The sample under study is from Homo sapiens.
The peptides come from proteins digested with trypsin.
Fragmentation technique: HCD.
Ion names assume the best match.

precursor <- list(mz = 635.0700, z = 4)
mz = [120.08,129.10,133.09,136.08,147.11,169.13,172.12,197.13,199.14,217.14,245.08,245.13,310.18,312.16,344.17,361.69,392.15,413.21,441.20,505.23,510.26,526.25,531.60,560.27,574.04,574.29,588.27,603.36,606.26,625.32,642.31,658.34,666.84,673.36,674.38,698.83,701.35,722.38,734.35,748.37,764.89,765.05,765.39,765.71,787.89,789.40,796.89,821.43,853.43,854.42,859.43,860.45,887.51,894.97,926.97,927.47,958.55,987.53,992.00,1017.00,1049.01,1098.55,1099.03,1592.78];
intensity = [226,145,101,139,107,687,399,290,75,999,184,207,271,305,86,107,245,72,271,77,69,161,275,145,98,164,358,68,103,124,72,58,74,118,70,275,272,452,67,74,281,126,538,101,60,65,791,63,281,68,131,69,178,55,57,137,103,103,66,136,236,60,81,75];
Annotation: 147.11 is y1 | 310.18 is y2 | 526.25 is y4 | 625.32 is y5 | 722.38 is y6 | 361.69 is y6^2 | 859.43 is y7 | 987.53 is y8 | 698.83 is y11^2 | 748.37 is y12^2 | 1592.78 is y13 | 796.89 is y13^2 | 531.60 is y13^3 | 853.43 is y14^2 | 926.97 is y15^2 | 1049.01 is y17^2 | 1098.55 is y18^2 | 765.05 is y19^3 | 574.04 is y19^4 | 245.13 is b2 | 129.10 is y1-H2O | 666.84 is y11-CH4SO^2 | 764.89 is y13-CH4SO^2 | 787.89 is y13-H2O^2 | 821.43 is y14-CH4SO^2 | 894.97 is y15-CH4SO^2 | 1017.00 is y17-CH4SO^2 | 927.47 is b8-H2O | 217.14 is a2 | 169.13 is internal PV-CO | 197.13 is internal PV | 245.08 is internal DE | 312.16 is internal PVD | 344.17 is internal PVM(+15.99) | 392.15 is internal DEF | 413.21 is internal PVSE | 441.20 is internal PVDE | 505.23 is internal DEFL | 588.27 is internal PVDEF | 606.26 is internal PVM(+15.99)FD | 701.35 is internal PVDEFL | 734.35 is internal PVM(+15.99)FDK | 120.08 is immonium F | 136.08 is immonium Y | 574.29 is y19^4 isotope
Candidate peptides:
* MLPVDEFLPVM(+15.99)FDKHPVSEYK | near certain, 99%
Modifications: oxidation on M11; Chemical formula: C118H177N25O33S2; Precursor mass error: +5.0 ppm; Stretches of unproven order: M1-L2, D5-E6, M11-D13, S18-E19